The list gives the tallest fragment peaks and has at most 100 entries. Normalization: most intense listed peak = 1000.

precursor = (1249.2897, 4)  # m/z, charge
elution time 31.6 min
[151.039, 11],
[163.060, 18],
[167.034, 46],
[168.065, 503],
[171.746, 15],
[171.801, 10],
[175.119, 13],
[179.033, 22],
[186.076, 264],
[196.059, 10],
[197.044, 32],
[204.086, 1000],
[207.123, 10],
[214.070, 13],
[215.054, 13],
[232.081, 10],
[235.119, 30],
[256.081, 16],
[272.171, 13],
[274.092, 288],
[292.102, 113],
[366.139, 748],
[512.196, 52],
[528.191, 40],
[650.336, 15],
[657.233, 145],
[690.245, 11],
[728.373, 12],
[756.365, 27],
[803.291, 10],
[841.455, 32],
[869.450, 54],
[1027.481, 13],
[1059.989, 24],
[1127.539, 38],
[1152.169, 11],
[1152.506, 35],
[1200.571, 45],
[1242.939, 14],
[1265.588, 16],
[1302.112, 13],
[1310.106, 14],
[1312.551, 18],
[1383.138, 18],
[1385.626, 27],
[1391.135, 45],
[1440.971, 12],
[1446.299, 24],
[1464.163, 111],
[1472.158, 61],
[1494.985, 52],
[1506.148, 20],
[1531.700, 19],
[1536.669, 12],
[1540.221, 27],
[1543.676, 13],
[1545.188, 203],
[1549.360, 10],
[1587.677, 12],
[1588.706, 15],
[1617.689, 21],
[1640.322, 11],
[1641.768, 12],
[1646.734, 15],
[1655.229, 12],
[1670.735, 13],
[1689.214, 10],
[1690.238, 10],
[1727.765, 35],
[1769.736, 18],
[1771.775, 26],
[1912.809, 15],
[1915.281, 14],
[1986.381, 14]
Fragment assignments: no assignments
Proposed peptide: not identified

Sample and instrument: Digestion of the proteins employed trypsin. Fragmentation | HCD.